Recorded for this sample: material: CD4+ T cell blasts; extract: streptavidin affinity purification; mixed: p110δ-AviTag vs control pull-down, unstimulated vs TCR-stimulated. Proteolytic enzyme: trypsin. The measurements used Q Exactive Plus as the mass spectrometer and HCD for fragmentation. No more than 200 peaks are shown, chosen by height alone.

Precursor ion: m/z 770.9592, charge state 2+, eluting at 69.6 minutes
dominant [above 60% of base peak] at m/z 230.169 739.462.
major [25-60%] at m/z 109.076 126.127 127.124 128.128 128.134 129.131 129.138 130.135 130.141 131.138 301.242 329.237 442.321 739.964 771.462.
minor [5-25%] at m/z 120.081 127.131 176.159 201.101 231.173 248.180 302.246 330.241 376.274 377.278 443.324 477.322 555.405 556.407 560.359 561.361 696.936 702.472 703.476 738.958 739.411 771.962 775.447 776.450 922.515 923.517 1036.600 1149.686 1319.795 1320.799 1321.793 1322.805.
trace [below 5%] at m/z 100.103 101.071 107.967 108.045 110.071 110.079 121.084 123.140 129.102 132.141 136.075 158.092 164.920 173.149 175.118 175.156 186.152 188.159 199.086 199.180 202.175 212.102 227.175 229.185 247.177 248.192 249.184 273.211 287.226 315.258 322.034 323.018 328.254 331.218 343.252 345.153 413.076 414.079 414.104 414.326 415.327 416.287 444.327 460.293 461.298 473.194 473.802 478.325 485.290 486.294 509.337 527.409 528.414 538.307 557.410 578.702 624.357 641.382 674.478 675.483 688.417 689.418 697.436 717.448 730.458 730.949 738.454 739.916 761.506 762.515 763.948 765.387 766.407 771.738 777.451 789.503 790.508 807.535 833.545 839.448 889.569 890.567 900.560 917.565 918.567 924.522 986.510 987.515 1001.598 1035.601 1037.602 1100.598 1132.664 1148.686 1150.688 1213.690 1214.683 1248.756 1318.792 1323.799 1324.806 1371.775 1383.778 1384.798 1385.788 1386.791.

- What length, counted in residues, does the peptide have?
  Length: 9 residues.

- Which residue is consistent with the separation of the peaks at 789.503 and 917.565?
  The two peaks differ by 128.062; this matches glutamine (Q), residue mass 128.059.

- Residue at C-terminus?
  K = lysine.

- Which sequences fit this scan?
  - [TMT6plex]-VLIFSQM[Oxidation]TK[TMT6plex] (0.99)

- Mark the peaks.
  immonium Q	101.07
immonium F	120.08
immonium F 13C	121.08
reporter ion	126.13
reporter ion	127.12
reporter ion	127.13
reporter ion	128.13
reporter ion	128.13
reporter ion	129.13
reporter ion	129.14
reporter ion	130.14
reporter ion	130.14
reporter ion	131.14
reporter ion 13C	132.14
whole tag	230.17
whole tag 13C	231.17
a1+	301.24
a1+ 13C	302.25
b1+	329.24
b1+ 13C	330.24
y1+	376.27
y1+ 13C	377.28
a2+	414.33
a2+ 13C	415.33
b2+	442.32
b2+ 13C	443.32
b2+ 13C2	444.33
y2-NH3+	460.29
y2-NH3+ 13C	461.30
y2+	477.32
y2+ 13C	478.33
a3+	527.41
b3+	555.41
b3+ 13C	556.41
b3+ 13C2	557.41
y3-CH4SO+	560.36
y3-CH4SO+ 13C	561.36
y3+	624.36
a4+	674.48
a4+ 13C	675.48
y4-CH4SO+	688.42
b4+	702.47
p-CH4SO++	738.96
a5+	761.51
a5+ 13C	762.52
y5-CH4SO+	775.45
y5-CH4SO+ 13C	776.45
y5-CH4SO+ 13C2	777.45
b5+	789.50
b5+ 13C	790.51
y5+	839.45
a6+	889.57
b6+	917.57
y6-CH4SO+	922.52
y6-CH4SO+ 13C	923.52
y6-CH4SO+ 13C2	924.52
y6+	986.51
y7-CH4SO+	1035.60
y8-CH4SO+	1148.69

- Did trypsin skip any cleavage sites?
  Count: 0.

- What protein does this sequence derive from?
  Chromodomain-helicase-DNA-binding protein 5 (Chd5, A2A8L1), residues 1045 to 1053 (other genes whose proteins hold it: 2).